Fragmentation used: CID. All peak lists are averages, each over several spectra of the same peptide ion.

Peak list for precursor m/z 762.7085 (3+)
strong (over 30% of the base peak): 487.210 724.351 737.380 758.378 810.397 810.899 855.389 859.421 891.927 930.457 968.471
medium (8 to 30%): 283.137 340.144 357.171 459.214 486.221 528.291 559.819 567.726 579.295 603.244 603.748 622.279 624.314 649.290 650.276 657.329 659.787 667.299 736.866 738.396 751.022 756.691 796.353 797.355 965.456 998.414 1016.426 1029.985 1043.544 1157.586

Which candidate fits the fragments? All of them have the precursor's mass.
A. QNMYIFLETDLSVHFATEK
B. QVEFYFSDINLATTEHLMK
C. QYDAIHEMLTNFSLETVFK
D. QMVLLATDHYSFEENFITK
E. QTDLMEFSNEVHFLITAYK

(B)
Matched b and y ions stand at 3 for A, 16 for B, 0 for C, 0 for D and 0 for E.

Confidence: 0.99
Matched peaks:
930.457 → y8
859.421 → y7
810.899 → y14^2+ 13C
758.378 → y6
810.397 → y14^2+
487.210 → b4-17
891.927 → y15^2+
736.866 → y13^2+
1157.586 → y10
998.414 → b8-18
1043.544 → y9
667.299 → b5
340.144 → b3-17
1016.426 → b8
756.691 → parent-18^3+
357.171 → b3
649.290 → b5-18
1029.985 → y17^2+
579.295 → y10^2+
657.329 → y5
965.456 → y16^2+
796.353 → b6-18
650.276 → b5-17
528.291 → y4
486.221 → b4-18